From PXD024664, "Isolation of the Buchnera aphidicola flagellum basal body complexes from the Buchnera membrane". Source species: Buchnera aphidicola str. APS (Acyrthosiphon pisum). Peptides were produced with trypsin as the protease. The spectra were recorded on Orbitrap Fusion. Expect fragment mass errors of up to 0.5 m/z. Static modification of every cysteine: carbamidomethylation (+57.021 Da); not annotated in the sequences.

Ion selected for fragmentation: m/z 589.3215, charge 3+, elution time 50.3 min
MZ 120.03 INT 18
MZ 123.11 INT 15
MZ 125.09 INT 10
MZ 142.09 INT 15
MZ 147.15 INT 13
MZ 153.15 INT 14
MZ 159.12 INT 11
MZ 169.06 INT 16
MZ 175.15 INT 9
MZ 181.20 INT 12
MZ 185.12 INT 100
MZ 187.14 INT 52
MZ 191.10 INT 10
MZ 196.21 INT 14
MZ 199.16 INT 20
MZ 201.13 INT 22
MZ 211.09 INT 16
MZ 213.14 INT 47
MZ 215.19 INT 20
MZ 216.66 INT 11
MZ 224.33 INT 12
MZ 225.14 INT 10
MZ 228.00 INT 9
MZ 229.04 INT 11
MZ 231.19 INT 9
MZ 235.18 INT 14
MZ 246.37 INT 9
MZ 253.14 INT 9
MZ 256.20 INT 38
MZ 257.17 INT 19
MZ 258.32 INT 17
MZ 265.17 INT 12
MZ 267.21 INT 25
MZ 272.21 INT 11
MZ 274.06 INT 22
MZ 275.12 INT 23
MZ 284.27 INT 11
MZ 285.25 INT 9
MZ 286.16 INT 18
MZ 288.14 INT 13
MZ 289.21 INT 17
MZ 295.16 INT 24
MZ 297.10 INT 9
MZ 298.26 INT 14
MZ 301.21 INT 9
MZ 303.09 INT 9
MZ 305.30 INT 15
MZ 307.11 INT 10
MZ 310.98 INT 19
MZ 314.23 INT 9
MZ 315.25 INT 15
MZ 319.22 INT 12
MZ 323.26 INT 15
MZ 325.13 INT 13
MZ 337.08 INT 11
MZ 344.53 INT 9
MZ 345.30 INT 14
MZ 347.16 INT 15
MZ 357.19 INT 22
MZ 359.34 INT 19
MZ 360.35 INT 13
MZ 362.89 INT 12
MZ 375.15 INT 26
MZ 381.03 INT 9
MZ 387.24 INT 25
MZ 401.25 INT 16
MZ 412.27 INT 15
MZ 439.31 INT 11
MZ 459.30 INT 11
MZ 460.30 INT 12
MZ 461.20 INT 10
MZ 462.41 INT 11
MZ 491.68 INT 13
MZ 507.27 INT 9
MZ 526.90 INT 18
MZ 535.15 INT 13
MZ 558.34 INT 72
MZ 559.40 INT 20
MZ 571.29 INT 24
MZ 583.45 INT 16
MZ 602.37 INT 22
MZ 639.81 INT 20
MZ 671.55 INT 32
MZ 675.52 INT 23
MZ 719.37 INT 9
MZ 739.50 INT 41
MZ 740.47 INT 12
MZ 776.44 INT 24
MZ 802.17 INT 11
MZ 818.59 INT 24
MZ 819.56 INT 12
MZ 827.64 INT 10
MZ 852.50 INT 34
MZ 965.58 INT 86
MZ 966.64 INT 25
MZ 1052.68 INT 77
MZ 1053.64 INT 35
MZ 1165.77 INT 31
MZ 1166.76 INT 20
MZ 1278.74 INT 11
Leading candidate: ITDSAIISIIHYYTR, probability 0.99
Mods: none
Elemental formula: C81H128N20O24
Monoisotopic mass: 1764.9410 Da
Error: +0.9 ppm
Matched intensity: 30%
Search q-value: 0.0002
Precursor neutral mass: 1764.943 Da
Labelled peaks:
175.15  y1
187.14  a2
215.19  b2
401.25  b8^2
439.31  y3
460.30  a5
526.90  y8^2
602.37  y4
675.52  y11^2
739.50  y5
740.47  y5 isotope
776.44  y13^2
852.50  y6
965.58  y7
966.64  y7 isotope
1052.68  y8
1053.64  y8 isotope
1165.77  y9
1166.76  y9 isotope
1278.74  y10